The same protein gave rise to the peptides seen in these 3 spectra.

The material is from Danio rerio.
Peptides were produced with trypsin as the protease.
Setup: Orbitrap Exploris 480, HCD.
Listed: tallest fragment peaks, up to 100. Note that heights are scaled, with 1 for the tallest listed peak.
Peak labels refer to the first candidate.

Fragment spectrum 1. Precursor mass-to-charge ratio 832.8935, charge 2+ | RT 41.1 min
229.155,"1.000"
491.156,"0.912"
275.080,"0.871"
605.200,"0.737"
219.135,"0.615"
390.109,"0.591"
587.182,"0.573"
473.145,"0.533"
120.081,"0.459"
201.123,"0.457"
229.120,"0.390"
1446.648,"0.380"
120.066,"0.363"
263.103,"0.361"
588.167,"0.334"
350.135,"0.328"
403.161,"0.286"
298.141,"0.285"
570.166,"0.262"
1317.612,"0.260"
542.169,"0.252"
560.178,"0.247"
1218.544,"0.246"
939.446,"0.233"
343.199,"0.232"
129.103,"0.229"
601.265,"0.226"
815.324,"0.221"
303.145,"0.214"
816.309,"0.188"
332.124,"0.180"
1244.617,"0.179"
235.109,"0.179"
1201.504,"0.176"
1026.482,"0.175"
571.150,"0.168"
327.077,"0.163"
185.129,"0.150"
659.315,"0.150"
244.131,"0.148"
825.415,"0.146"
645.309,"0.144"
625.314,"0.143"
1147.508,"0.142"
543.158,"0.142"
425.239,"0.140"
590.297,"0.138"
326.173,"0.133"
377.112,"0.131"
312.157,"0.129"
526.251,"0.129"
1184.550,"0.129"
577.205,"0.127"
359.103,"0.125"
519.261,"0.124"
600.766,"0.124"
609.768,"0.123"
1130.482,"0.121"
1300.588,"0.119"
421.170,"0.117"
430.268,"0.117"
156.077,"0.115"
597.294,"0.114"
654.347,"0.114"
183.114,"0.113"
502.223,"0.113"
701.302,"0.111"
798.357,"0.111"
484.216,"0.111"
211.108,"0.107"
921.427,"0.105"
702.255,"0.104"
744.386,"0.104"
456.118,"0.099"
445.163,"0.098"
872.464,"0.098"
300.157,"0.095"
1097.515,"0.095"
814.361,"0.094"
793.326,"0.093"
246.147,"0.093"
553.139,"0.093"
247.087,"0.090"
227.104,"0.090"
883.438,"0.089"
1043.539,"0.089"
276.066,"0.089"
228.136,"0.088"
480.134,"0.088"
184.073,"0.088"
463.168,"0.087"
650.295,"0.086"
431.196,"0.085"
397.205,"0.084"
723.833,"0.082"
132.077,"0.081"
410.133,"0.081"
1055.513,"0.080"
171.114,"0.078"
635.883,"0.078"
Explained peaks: y1 (120.07) | y2 (219.14) | y7 (744.39) | y8 (872.46) | y10 (1043.54) | y12 (1244.62) | b2 (263.10) | b3 (350.14) | b4 (421.17) | b8 (793.33) | b11 (1147.51) | b12 (1218.54) | b12(2+) (609.77) | b13 (1317.61) | b13(2+) (659.32) | b14 (1446.65) | b14(2+) (723.83) | y2-H2O (201.12) | b3-H2O (332.12) | b4-H2O (403.16) | b11-NH3 (1130.48) | b12-NH3 (1201.50) | b12-H2O(2+) (600.77) | b12-NH3(2+) (601.27) | b13-NH3 (1300.59) | b13-H2O(2+) (650.30) | a2 (235.11) | internal PEA (298.14) | internal EAV (300.16) | internal PEAVE (526.25) | F immonium (120.08)
Putative peptide: FDSASNGNKPEAVEVT
Assignment confidence: secure, 99%

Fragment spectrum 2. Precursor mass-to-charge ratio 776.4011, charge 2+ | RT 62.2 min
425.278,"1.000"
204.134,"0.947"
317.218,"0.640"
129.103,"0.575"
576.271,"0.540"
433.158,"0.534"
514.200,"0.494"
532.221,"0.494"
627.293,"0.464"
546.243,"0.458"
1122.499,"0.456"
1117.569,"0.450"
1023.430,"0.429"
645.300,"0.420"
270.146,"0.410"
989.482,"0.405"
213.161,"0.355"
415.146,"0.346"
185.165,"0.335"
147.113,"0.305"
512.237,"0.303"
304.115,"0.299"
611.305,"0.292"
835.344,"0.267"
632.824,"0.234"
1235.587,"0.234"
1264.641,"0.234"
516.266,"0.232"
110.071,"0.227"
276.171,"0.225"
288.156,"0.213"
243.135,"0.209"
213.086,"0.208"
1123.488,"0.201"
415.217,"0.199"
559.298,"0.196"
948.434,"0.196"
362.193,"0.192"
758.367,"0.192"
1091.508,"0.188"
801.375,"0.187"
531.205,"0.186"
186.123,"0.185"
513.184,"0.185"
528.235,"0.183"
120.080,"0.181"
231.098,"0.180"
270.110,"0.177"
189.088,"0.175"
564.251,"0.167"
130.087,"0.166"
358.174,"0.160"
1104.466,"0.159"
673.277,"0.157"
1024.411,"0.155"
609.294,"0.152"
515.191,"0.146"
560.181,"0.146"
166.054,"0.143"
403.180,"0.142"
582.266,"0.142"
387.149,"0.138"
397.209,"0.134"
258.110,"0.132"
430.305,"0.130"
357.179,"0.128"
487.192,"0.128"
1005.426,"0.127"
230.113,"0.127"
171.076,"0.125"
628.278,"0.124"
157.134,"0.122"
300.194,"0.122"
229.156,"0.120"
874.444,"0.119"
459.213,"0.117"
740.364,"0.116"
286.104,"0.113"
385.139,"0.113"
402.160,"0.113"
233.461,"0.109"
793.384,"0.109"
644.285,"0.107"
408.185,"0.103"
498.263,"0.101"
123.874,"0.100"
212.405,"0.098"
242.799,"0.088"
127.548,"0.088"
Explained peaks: y1 (147.11) | y2 (204.13) | y3 (317.22) | y4 (430.31) | y8 (874.44) | y9 (989.48) | y10 (1117.57) | y10(2+) (559.30) | y11 (1264.64) | y11(2+) (632.82) | b2 (189.09) | b3 (288.16) | b7 (793.38) | b9 (1023.43) | b10 (1122.50) | b11 (1235.59) | y1-H2O (129.10) | y1-NH3 (130.09) | y2-H2O (186.12) | y3-NH3 (300.19) | b2-H2O (171.08) | b3-H2O (270.15) | b9-H2O (1005.43) | b11-H2O(2+) (609.29) | F immonium (120.08)
Putative peptide: STVFKDDDDVIIGK
Assignment confidence: secure, 99%

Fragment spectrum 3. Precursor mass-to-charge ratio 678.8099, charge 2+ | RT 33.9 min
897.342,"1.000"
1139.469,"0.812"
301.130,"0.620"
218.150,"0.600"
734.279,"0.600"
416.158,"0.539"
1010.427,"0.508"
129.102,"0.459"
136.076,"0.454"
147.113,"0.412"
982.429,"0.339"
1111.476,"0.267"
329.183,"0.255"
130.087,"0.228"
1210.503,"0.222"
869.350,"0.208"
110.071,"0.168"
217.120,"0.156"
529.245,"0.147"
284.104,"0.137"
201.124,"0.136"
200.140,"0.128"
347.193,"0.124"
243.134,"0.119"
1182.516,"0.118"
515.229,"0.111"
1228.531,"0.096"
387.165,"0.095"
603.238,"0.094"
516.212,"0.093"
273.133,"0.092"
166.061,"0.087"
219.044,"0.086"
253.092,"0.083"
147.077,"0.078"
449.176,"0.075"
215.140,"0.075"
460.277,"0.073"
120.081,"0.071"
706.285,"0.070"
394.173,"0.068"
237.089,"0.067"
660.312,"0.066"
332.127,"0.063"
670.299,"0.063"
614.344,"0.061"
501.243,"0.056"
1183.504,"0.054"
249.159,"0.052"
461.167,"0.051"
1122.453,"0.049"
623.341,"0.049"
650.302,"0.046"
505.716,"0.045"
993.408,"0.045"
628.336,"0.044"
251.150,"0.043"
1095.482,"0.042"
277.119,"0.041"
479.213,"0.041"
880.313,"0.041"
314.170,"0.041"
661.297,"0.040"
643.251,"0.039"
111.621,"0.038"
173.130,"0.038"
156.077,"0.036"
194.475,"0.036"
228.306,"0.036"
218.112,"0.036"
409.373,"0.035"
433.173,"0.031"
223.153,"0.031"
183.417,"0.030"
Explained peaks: y1 (147.11) | y2 (218.15) | y3 (347.19) | y4 (460.28) | y5 (623.34) | b3 (387.17) | b5 (603.24) | b6 (734.28) | b7 (897.34) | b7(2+) (449.18) | b8 (1010.43) | b8(2+) (505.72) | b9 (1139.47) | b10 (1210.50) | y1-H2O (129.10) | y1-NH3 (130.09) | y2-H2O (200.14) | y2-NH3 (201.12) | y3-H2O (329.18) | b7-NH3 (880.31) | b8-NH3 (993.41) | a6 (706.29) | a7 (869.35) | a8 (982.43) | a9 (1111.48) | a10 (1182.52) | parent-NH3(2+) (670.30) | internal IE-CO (215.14) | internal IE (243.13) | internal IEA (314.17) | Y immonium (136.08)
Putative peptide: RDDESMYIEAK
Assignment confidence: secure, 99%

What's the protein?
Arp2/3 complex 34 kDa subunit (arpc2, Q6P2T5).

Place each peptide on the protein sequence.
FDSASNGNKPEAVEVT (19-34), RDDESMYIEAK (147-157), STVFKDDDDVIIGK (166-179).

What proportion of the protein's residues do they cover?
They account for 41 of the protein's 299 residues (14%).